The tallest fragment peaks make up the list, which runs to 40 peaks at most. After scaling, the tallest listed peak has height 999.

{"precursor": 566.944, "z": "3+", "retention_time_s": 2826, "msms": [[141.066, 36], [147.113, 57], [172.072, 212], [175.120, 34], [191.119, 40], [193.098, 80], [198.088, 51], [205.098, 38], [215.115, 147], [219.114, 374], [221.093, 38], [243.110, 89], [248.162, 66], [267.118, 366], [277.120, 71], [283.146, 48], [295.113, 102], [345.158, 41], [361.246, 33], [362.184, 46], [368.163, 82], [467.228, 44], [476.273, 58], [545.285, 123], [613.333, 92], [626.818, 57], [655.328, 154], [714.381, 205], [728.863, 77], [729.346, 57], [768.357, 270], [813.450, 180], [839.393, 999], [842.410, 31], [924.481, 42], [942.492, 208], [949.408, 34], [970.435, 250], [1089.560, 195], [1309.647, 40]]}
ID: no reliable match

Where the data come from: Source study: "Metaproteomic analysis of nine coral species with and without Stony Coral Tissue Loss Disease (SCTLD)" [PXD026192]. Recorded for this sample: organism: Pseudodiploria clivosa; material: coral nubbin (tissue with skeleton). The peptides come from proteins digested with trypsin. Mass spectrometer used: Orbitrap Fusion Lumos.